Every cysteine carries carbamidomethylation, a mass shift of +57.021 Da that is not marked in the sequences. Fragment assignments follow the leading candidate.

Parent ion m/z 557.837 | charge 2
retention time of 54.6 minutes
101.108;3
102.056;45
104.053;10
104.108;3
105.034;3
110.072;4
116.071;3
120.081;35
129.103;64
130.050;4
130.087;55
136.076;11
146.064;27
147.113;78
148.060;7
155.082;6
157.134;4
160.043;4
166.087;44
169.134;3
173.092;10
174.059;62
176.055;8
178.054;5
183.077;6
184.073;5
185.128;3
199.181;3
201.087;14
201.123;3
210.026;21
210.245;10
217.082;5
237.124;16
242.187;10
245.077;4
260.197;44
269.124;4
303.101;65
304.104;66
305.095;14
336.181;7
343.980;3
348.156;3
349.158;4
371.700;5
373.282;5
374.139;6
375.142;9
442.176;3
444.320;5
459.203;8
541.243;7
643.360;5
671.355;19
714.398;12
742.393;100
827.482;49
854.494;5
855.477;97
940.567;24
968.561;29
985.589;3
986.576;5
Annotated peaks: 101.108 imm K; 102.056 imm E; 104.053 imm M; 129.103 y1-H2O; 130.087 y1-NH3; 146.064 a1; 147.113 y1; 157.134 internal IA-CO; 174.059 b1; 185.128 internal IA; 242.187 y2-H2O; 260.197 y2; 303.101 b2; 336.181 b5^2+; 371.700 b6^2+; 373.282 y3; 442.176 b3-NH3; 444.320 y4; 459.203 b3; 541.243 b4-NH3; 643.360 a5; 671.355 b5; 714.398 a6; 742.393 b6; 827.482 a7; 855.477 b7; 940.567 a8; 968.561 b8
Plausible peptides:
#1 (+42.01)-MERVIAILK - 99%
Modifications: acetylation on the N-terminus
Molecular formula: C50H91N13O13S
Monoisotopic mass: 1113.6580 Da
Intensity explained: 70%
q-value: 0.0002
Residues whose order the peaks leave open: V4-I5

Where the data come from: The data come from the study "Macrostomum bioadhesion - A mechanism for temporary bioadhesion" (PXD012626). Organism: Macrostomum lignano. Sample details: strain: DV1; material: tail tissue; extract: deglycosylated. Proteins were digested with Lys-N. Spectra were recorded on Q Exactive using HCD fragmentation.